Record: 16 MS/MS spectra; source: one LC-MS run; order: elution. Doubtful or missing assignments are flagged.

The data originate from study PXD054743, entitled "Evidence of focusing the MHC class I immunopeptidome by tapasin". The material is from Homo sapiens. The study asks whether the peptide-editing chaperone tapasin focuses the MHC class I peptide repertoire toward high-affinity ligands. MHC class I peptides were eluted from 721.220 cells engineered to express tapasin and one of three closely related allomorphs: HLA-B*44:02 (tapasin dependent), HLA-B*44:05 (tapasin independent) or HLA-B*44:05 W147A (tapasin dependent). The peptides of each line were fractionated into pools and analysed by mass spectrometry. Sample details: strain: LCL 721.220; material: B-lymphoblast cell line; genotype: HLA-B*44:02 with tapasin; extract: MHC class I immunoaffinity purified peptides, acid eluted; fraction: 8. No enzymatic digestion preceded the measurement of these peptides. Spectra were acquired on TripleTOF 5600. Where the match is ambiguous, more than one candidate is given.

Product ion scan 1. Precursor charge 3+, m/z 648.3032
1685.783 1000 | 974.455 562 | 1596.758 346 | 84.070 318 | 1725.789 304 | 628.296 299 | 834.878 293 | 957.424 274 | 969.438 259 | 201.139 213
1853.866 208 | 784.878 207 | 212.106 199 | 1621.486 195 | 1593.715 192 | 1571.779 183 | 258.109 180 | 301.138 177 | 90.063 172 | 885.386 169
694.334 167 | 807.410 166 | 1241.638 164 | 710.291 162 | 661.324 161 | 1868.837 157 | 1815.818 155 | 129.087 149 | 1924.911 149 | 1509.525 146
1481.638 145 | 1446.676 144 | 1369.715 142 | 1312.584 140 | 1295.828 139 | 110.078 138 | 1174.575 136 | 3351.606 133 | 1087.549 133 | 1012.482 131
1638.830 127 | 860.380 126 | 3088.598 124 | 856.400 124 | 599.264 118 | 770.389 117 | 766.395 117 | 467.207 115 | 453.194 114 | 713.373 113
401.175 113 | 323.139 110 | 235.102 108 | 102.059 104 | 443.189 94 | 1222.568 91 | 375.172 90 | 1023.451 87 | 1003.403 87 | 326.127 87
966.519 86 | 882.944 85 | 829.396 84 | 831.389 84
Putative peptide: GAEPNYHSLPSARTDEQA - high, 90%
Matched peaks:
| m/z | ion |
|---|---|
| 258.11 | b3 |
| 599.26 | PNYHS internal |
| 834.88 | y15-NH3++ |
| 860.38 | y8-NH3 |
| 957.42 | y9-NH3 |
| 969.44 | b9 |
| 974.46 | y9 |
| 1087.55 | y10 |
| 1174.58 | y11 |
| 1596.76 | b15 |
| 1685.78 | y15 |
| 1725.79 | b16 |
| 1853.87 | b17 |
| 1868.84 | y17-NH3 |

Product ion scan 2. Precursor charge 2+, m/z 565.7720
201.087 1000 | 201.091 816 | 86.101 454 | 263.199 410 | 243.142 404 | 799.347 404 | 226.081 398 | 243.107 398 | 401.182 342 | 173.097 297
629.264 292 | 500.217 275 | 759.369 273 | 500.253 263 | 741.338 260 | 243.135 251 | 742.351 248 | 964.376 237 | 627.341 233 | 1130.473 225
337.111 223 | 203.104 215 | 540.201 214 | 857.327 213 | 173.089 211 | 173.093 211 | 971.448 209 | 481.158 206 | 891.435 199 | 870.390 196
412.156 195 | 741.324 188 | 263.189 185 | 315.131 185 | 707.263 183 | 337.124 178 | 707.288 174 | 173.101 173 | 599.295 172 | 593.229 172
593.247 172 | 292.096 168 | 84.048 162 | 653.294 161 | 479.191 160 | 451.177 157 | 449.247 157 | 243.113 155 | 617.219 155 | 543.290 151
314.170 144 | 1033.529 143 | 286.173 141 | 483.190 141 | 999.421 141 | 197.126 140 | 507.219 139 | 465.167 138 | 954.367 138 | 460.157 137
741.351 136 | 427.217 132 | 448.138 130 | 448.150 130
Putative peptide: AELGEQNQEL - low, 55%
Matched peaks:
| m/z | ion |
|---|---|
| 173.09 | a2 |
| 201.09 | b2 |
| 243.14 | y2-H2O |
| 286.17 | a3 |
| 314.17 | b3 |
| 799.35 | y7-H2O |
| 870.39 | b8 |
| 999.42 | b9 |

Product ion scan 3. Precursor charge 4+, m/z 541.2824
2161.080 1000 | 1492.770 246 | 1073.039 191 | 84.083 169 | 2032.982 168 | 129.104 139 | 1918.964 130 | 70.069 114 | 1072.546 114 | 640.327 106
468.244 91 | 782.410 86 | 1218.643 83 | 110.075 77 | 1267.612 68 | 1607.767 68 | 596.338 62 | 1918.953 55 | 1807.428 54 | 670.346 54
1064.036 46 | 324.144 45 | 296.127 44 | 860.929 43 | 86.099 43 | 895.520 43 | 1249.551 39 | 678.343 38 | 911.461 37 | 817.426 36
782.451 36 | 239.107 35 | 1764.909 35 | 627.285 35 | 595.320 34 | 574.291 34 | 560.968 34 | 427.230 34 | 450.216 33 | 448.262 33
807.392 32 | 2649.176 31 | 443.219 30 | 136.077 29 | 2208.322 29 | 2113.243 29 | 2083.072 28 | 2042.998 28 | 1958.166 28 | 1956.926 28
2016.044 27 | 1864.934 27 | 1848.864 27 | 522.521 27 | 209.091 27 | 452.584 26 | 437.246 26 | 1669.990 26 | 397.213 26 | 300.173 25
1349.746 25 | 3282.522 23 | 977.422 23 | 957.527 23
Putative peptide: KDPTLDHHWHLWKKTYG - very high, 99%
Matched peaks:
| m/z | ion |
|---|---|
| 86.10 | imm. L/I |
| 136.08 | imm. Y |
| 239.11 | y2 |
| 448.26 | y7++ |
| 468.24 | y4 |
| 574.29 | y13+++ |
| 596.34 | y5 |
| 640.33 | y15+++ |
| 670.35 | b6 |
| 678.34 | y10++ |
| 782.41 | y6 |
| 807.39 | b7 |
| 860.93 | y13++ |
| 895.52 | y7 |
| 911.46 | y14++ |
| 1218.64 | y9 |
| 1267.61 | b10 |
| 1492.77 | y11 |
| 1607.77 | y12 |
| 1918.96 | y15 |

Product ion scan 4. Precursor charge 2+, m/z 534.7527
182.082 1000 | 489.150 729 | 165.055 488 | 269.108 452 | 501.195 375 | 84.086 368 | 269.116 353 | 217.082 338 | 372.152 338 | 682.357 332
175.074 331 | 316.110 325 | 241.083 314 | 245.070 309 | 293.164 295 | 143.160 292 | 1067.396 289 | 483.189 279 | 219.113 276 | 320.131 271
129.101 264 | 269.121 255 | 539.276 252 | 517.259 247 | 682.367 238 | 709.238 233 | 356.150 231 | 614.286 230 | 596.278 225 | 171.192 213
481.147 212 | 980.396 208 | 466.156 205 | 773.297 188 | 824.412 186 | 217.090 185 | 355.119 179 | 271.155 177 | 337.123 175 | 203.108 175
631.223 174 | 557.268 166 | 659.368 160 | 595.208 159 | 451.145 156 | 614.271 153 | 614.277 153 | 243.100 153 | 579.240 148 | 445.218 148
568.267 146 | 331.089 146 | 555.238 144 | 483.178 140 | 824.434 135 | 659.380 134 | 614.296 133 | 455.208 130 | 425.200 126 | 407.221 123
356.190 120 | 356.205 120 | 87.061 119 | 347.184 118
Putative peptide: EENQIVSSY - high, 90%
Matched peaks:
| m/z | ion |
|---|---|
| 182.08 | y1 |
| 241.08 | b2-H2O |
| 269.12 | y2 |
| 355.12 | b3-H2O |
| 356.15 | y3 |
| 372.15 | ENQ internal |
| 455.21 | y4 |
| 483.18 | b4-H2O |
| 501.20 | b4 |
| 596.28 | b5-H2O |
| 614.28 | b5 |

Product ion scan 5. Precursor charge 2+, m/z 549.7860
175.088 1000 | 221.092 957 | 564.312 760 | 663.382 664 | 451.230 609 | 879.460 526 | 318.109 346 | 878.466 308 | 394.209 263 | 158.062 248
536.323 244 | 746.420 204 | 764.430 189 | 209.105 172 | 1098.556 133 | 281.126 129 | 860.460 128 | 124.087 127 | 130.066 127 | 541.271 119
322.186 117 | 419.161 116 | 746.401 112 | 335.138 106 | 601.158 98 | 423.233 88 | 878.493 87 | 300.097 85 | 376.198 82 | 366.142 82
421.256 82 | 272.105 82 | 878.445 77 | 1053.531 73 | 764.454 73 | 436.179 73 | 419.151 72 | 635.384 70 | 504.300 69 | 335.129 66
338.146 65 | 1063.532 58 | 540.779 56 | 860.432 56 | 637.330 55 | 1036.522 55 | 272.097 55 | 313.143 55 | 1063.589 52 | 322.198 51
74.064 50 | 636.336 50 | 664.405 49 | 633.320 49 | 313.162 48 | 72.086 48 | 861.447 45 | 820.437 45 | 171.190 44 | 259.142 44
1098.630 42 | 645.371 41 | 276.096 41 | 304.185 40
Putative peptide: no reliable match

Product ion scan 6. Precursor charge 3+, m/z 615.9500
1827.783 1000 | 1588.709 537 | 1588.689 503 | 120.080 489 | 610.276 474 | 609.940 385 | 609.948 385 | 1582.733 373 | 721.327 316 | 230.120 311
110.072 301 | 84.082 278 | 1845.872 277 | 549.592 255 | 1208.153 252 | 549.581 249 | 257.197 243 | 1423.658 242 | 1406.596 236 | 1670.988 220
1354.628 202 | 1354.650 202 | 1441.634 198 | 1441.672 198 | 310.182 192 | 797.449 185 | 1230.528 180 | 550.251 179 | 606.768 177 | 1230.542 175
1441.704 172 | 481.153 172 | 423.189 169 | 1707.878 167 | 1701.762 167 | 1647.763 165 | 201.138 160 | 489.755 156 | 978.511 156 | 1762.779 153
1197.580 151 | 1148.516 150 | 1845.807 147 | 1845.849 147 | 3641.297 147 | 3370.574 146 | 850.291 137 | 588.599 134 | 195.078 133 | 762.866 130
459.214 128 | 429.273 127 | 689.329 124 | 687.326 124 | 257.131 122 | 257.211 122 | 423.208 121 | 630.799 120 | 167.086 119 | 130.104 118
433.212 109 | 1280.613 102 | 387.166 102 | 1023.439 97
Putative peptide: QEFSNM(+15.99)DLRDFHKY - moderate, 80%
Matched peaks:
| m/z | ion |
|---|---|
| 110.07 | imm. H |
| 120.08 | imm. F |
| 310.18 | y2 |
| 387.17 | b3-H2O |
| 433.21 | y6++ |
| 489.76 | y7++ |
| 609.94 | prec-H2O+++ |
| 610.28 | prec-NH3+++ |
| 689.33 | y11-CH4SO++ |
| 721.33 | y11++ |
| 850.29 | b7-H2O |
| 978.51 | y7 |
| 1354.63 | y10 |
| 1423.66 | y11-H2O |
| 1441.63 | y11 |
| 1588.71 | y12 |
| 1845.81 | prec |

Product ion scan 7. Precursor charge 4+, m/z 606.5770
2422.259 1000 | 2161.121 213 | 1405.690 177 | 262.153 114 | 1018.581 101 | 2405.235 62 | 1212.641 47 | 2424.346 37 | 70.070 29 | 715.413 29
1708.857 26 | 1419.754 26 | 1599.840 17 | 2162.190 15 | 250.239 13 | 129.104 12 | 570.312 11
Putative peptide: NPNRQTIYFRDFRPLKDSR - low, 60%
Matched peaks:
| m/z | ion |
|---|---|
| 262.15 | y2 |
| 715.41 | y6 |
| 1018.58 | y8 |
| 1405.69 | b11 |
| 1419.75 | y11-NH3 |
| 1599.84 | y12 |
| 1708.86 | b13 |

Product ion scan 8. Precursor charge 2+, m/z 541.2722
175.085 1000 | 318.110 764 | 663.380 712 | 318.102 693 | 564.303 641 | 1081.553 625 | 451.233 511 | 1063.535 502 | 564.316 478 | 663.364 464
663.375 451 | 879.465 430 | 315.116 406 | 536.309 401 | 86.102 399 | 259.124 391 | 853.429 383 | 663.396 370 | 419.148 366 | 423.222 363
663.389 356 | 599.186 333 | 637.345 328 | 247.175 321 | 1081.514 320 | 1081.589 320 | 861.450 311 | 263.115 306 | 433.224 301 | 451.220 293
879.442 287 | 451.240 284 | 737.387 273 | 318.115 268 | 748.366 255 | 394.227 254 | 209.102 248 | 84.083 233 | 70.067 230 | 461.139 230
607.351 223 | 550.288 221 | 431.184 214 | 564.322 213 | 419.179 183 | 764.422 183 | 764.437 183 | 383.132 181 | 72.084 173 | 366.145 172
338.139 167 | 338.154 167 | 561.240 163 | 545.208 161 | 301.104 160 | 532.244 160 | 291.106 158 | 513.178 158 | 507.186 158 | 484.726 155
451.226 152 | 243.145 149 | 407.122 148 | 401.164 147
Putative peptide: unassigned

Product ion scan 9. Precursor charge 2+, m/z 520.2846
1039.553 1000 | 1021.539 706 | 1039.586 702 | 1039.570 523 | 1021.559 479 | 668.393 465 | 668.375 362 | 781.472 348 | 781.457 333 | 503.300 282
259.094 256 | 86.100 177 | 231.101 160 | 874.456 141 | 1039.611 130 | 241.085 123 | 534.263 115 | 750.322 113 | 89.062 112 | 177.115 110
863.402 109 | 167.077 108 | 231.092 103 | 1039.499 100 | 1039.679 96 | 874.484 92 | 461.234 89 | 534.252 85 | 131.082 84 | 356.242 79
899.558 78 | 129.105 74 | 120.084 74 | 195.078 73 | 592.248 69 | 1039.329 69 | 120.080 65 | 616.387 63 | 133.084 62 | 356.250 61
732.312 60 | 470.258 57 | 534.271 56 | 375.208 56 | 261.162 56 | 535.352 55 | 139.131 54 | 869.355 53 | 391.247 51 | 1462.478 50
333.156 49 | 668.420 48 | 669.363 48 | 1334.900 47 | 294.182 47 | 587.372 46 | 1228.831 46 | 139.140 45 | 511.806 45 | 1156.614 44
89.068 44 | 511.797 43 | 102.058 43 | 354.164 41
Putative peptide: EELFARKF - high, 90%
Matched peaks:
| m/z | ion |
|---|---|
| 120.08 | imm. F |
| 231.10 | a2 |
| 241.09 | b2-H2O |
| 259.09 | b2 |
| 261.16 | y4++ |
| 294.18 | y2 |
| 354.16 | b3-H2O |
| 391.25 | y6++ |
| 668.39 | y5 |
| 781.47 | y6 |
| 874.48 | b7 |
| 1039.57 | prec |

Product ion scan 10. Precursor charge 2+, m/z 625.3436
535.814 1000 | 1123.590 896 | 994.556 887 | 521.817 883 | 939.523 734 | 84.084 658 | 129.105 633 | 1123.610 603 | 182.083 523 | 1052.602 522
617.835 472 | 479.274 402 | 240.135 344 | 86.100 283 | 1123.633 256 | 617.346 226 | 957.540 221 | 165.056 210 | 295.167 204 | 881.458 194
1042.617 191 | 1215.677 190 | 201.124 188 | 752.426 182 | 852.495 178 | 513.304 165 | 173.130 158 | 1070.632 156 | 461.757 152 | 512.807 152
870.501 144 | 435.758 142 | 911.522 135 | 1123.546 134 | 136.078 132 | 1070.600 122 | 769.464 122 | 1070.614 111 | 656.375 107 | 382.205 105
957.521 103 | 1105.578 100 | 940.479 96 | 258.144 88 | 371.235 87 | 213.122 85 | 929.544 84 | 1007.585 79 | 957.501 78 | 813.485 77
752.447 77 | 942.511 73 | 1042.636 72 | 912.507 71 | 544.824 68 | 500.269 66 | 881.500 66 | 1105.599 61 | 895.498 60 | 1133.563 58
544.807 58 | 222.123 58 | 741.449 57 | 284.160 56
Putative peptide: not identified

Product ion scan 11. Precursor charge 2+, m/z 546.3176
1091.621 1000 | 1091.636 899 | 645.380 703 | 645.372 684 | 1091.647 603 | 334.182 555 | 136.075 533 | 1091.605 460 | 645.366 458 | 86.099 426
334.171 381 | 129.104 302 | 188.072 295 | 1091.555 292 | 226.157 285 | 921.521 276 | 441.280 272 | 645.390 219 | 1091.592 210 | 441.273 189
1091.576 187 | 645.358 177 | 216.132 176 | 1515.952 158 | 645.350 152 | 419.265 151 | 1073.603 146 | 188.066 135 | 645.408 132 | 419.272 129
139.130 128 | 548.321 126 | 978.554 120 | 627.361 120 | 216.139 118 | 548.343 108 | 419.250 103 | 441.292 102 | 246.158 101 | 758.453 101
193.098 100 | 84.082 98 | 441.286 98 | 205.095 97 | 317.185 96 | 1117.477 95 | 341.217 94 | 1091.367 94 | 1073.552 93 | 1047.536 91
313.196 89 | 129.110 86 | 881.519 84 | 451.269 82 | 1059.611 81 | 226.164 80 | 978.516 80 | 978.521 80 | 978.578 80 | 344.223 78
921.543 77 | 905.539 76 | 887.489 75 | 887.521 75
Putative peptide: LGYIPKSKW - very high, 98%
Matched peaks:
| m/z | ion |
|---|---|
| 84.08 | imm. K-NH3 |
| 86.10 | imm. L/I |
| 136.08 | imm. Y |
| 205.10 | y1 |
| 334.17 | b3 |
| 441.28 | PKSK internal |
| 548.32 | y4 |
| 627.36 | y5-H2O |
| 645.37 | y5 |
| 758.45 | y6 |
| 887.52 | b8 |
| 921.52 | y7 |
| 978.55 | y8 |
| 1091.62 | prec |

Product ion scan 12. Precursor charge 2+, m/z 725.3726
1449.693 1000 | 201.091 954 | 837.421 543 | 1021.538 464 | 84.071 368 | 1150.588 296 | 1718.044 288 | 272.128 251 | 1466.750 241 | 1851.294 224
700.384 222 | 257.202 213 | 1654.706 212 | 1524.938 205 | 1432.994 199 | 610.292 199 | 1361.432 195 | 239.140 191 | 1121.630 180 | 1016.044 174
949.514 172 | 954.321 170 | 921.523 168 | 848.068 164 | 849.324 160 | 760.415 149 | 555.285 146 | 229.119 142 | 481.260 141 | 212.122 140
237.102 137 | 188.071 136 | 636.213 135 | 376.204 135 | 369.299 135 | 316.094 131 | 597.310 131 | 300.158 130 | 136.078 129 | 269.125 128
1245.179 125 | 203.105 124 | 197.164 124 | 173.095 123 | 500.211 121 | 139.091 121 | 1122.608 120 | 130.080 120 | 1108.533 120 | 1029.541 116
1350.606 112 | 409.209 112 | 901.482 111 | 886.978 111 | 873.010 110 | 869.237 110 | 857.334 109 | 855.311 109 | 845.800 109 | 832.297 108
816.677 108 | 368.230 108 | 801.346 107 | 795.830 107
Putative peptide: AEVEAILNSGARGY - high, 85%
Matched peaks:
| m/z | ion |
|---|---|
| 136.08 | imm. Y |
| 173.10 | a2 |
| 201.09 | b2 |
| 300.16 | b3 |
| 597.31 | b12-H2O++ |
| 610.29 | y6 |
| 837.42 | y8 |
| 1021.54 | y10 |
| 1150.59 | y11 |

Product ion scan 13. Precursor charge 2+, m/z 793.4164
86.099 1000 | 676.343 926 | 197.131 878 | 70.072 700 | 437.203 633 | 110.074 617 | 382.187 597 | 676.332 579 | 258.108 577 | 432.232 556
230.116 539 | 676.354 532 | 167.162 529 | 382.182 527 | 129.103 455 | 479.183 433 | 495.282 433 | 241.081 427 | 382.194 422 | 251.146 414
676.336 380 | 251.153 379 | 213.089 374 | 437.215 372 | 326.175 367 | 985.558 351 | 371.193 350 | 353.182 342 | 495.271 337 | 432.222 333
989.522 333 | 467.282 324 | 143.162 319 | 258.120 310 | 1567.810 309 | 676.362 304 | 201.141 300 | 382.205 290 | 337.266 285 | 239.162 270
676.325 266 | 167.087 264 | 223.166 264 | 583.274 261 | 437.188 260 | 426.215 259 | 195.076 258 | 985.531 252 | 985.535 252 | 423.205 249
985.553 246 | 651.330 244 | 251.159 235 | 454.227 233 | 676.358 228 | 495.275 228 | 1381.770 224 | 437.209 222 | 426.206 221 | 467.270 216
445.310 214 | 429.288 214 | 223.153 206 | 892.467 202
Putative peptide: QELTEPVIPFHLY - high, 90%
Matched peaks:
| m/z | ion |
|---|---|
| 86.10 | imm. L/I |
| 110.07 | imm. H |
| 230.12 | a2 |
| 241.08 | b2-NH3 |
| 258.11 | b2 |
| 353.18 | b3-H2O |
| 371.19 | b3 |
| 382.19 | PFH internal |
| 432.22 | y3 |
| 454.23 | b4-H2O |
| 495.27 | IPFH internal |
| 583.27 | b5-H2O |
| 676.34 | y5 |
| 892.47 | b8-H2O |
| 985.55 | y8 |
| 989.52 | b9-H2O |

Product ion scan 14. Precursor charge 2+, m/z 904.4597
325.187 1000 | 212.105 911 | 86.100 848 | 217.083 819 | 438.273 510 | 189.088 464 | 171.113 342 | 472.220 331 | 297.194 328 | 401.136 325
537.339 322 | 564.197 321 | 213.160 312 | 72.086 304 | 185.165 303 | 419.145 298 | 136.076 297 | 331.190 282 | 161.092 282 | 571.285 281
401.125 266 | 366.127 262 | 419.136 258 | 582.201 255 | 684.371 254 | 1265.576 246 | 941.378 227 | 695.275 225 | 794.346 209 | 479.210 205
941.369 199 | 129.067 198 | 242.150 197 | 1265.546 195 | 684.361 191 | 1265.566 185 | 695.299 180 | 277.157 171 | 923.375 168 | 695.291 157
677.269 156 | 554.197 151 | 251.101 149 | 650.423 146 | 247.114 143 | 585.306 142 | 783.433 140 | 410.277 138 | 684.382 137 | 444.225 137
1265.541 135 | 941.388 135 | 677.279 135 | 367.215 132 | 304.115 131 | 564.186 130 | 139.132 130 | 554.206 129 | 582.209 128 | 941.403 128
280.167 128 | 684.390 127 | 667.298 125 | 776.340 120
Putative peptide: SESDYIVM(+15.99)PNILVLGAA - high, 95%
Matched peaks:
| m/z | ion |
|---|---|
| 136.08 | imm. Y |
| 161.09 | y2 |
| 189.09 | a2 |
| 217.08 | b2 |
| 242.15 | LGA internal |
| 304.12 | b3 |
| 325.19 | PNI internal |
| 401.13 | b4-H2O |
| 419.15 | b4 |
| 438.27 | PNIL internal |
| 537.34 | PNILV internal |
| 564.20 | b5-H2O |
| 582.20 | b5 |
| 650.42 | PNILVL internal |
| 667.30 | a6 |
| 677.28 | b6-H2O |
| 695.29 | b6 |
| 776.34 | b7-H2O |
| 794.35 | b7 |
| 923.38 | b8-H2O |
| 941.39 | b8 |
| 1265.58 | b11 |

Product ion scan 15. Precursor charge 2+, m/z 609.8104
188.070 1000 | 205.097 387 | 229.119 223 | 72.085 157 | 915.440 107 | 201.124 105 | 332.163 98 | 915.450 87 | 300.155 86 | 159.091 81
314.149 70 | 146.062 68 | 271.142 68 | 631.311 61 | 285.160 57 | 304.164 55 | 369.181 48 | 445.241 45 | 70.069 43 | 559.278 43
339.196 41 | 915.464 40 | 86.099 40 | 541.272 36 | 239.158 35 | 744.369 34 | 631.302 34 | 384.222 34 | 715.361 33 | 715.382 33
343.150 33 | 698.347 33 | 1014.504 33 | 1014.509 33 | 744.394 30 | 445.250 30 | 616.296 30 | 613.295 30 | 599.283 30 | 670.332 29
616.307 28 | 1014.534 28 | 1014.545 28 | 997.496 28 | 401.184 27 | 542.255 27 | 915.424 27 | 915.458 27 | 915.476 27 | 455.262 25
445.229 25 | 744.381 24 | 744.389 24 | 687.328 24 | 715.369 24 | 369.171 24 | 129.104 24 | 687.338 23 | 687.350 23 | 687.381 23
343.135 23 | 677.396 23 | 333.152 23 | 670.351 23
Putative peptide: VEAPSFLNGVW - high, 95%
Matched peaks:
| m/z | ion |
|---|---|
| 86.10 | imm. L/I |
| 159.09 | imm. W |
| 201.12 | a2 |
| 205.10 | y1 |
| 229.12 | b2 |
| 271.14 | NGV internal |
| 300.16 | b3 |
| 304.16 | y2 |
| 314.15 | PSF-H2O internal |
| 332.16 | PSF internal |
| 384.22 | LNGV internal |
| 613.30 | b6-H2O |
| 616.31 | PSFLNG internal |
| 631.31 | b6 |
| 744.39 | b7 |
| 915.46 | b9 |
| 997.50 | b10-NH3 |
| 1014.53 | b10 |

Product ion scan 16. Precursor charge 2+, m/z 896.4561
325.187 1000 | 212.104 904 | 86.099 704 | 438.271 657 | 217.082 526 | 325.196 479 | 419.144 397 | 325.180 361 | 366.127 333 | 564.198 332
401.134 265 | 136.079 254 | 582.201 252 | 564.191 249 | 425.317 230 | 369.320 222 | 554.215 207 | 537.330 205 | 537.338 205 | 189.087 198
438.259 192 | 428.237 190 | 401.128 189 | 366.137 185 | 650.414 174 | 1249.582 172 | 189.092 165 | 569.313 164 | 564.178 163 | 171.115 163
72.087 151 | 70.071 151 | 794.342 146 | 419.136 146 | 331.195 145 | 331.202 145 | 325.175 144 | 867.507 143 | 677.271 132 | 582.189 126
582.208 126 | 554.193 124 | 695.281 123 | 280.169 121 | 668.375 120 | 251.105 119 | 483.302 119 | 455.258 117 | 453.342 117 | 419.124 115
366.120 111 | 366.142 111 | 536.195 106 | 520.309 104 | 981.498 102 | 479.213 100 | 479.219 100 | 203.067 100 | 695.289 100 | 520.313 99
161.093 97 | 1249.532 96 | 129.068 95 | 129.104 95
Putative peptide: SESDYIVMPNILVLGAA - moderate, 65%
Matched peaks:
| m/z | ion |
|---|---|
| 86.10 | imm. L/I |
| 161.09 | y2 |
| 189.09 | a2 |
| 217.08 | b2 |
| 325.19 | PNI internal |
| 331.20 | y4 |
| 366.13 | SDY internal |
| 401.13 | b4-H2O |
| 419.14 | b4 |
| 438.27 | PNIL internal |
| 479.21 | SDYI internal |
| 537.34 | PNILV internal |
| 564.19 | b5-H2O |
| 582.20 | b5 |
| 677.27 | b6-H2O |
| 695.29 | b6 |
| 794.34 | b7 |
| 1249.58 | b11 |